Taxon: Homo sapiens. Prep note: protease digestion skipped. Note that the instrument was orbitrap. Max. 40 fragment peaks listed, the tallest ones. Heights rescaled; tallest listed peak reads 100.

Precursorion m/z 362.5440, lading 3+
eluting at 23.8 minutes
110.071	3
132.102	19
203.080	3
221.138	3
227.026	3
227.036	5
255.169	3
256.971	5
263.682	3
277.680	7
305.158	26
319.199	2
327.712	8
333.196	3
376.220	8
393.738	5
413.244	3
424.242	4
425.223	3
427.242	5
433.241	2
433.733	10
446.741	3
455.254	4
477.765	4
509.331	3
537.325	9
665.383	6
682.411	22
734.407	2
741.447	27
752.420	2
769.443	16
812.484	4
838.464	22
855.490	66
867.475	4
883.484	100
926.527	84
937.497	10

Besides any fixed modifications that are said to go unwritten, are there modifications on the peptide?
Nope.

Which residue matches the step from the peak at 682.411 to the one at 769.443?
The spacing comes out at 87.032. That corresponds to serine (S), residue mass 87.032.

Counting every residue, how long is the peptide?
Length: 9 residues.

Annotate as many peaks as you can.
y1 (132.102) | b3²⁺ (221.138) | b4²⁺ (277.680) | b5 (682.411) | b6 (769.443) | b7 (883.484) | b8²⁺ (477.765) | b3-NH3 (424.242) | b4-NH3 (537.325) | b5-NH3 (665.383) | b5-NH3²⁺ (333.196) | b6-NH3 (752.420) | b6-H2O²⁺ (376.220) | b7-H2O²⁺ (433.241) | b7-NH3²⁺ (433.733) | b8-NH3 (937.497) | a6 (741.447) | a7 (855.490)

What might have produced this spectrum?
RQRLQSNAL (confident)

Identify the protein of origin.
Sorting nexin-10 (SNX10, Q9Y5X0), residues 61 to 69.

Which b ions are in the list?
b3, b4, b5, b6, b7 and b8.